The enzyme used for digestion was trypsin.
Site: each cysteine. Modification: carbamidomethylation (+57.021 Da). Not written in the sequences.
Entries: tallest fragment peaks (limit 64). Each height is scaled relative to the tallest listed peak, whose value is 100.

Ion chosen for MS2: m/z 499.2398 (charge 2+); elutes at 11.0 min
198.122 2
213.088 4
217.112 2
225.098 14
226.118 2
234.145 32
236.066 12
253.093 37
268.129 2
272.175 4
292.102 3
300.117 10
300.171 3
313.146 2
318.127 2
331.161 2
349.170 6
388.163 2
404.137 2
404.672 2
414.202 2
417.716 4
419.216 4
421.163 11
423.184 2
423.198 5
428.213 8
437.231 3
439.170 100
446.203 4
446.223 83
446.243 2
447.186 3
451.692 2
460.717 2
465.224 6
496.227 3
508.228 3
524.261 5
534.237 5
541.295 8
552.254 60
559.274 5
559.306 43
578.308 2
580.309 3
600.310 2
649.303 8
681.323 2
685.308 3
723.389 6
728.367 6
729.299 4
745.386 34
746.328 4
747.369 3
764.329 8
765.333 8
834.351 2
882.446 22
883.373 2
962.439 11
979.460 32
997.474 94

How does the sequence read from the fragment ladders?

The neutral mass of the precursor (m/z 499.2398, 2+) is 996.465 Da.

Series: y; read from: C-terminus; start: water plus a proton (19.018):
y2 234.145: +215.127 = possibly K + S
y3 349.170: +115.025 = D
y4 446.223: +97.053 = P
y5 559.306: +113.083 = L/I
y6 745.386: +186.080 = W
y7 882.446: +137.060 = H
Whole peptide (MH+) minus the last y ion: 115.03 = D

b series from the N-terminal end, starting value H+ (1.007):
b2 253.093: +252.086 = possibly D + H
b3 439.170: +186.077 = W
b4 552.254: +113.084 = L/I
b5 649.303: +97.049 = P
b6 764.329: +115.026 = D
Whole peptide (MH+, less water) minus the last b ion: 215.13 = possibly K + S

Sequence with mass gaps: DHWLPD[gap 215.127]. L is written for L/I.

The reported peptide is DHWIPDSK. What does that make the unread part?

The gap of 215.127 is SK, calculated 215.127.
Whole peptide: calculated 996.466 Da, measured 996.465.

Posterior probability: 99%
Ion assignments:
m/z 213.088: int(PD)
m/z 225.098: a2
m/z 234.145: y2
m/z 253.093: b2
m/z 272.175: int(WI-CO)
m/z 300.117: int(PDS)
m/z 300.171: int(WI)
m/z 331.161: y3-H2O
m/z 349.170: y3
m/z 421.163: b3-H2O
m/z 428.213: y4-H2O
m/z 437.231: int(HWI)
m/z 439.170: b3
m/z 446.223: y4
m/z 524.261: a4
m/z 541.295: y5-H2O
m/z 552.254: b4
m/z 559.306: y5
m/z 649.303: b5
m/z 745.386: y6
m/z 746.328: b6-H2O
m/z 764.329: b6
m/z 765.333: b6 iso1
m/z 882.446: y7
m/z 997.474: p